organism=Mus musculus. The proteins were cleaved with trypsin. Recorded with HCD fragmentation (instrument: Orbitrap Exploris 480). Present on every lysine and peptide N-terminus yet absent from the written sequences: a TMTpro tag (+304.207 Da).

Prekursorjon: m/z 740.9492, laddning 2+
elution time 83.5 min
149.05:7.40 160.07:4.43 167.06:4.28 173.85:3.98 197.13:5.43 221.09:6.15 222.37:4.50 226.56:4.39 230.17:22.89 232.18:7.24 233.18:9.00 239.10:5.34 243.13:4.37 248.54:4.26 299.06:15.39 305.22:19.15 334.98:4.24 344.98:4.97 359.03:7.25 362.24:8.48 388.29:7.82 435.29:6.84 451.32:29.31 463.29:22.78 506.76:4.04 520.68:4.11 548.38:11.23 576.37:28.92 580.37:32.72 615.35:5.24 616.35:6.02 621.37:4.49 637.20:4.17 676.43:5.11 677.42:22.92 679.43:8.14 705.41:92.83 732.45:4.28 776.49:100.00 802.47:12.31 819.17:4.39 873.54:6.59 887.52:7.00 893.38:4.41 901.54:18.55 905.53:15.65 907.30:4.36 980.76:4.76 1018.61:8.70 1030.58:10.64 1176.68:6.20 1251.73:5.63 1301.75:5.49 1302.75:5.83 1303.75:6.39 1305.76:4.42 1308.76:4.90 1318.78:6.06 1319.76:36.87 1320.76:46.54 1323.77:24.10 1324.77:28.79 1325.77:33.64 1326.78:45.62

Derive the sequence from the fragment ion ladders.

Precursor m/z 740.9492, charge 2+, neutral mass 1479.884 Da.

For the y series, read from the C-terminus and start from water plus a proton (19.018):
y1 451.32: +432.30 = K(+304.21)
y2 580.37: +129.05 = E
y3 679.43: +99.06 = V
y4 776.49: +97.06 = P
y5 905.53: +129.04 = E
y6 1018.61: +113.08 = L/I
Spacing between the final y ion and MH+: 462.28 = a gap consistent with A + S, or G + T, after taking off the terminal +304.21

b ladder, starting at 1.007 for a proton, read from the N-terminus:
b1 362.24: +361.23 = G with the terminal +304.21
b2 463.29: +101.05 = T
b3 576.37: +113.08 = L/I
b4 705.41: +129.04 = E
b5 802.47: +97.06 = P
b6 901.54: +99.07 = V
b7 1030.58: +129.04 = E
The whole peptide (MH+ - H2O) lies 432.30 above the last b ion, matching K(+304.21)

Answer: the peptide is GTLEPVEK, with calculated mass 1479.879 Da. These steps cannot tell L from I.

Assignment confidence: 99%
Fragment assignments: 451.32 y1; 580.37 y2; 679.43 y3; 776.49 y4; 905.53 y5; 1018.61 y6; 362.24 b1; 463.29 b2; 576.37 b3; 705.41 b4; 802.47 b5; 901.54 b6; 1030.58 b7; 887.52 y5-H2O; 435.29 a2; 548.38 a3; 677.42 a4; 873.54 a6; 197.13 internal-PV; 243.13 internal-LE; 305.22 whole tag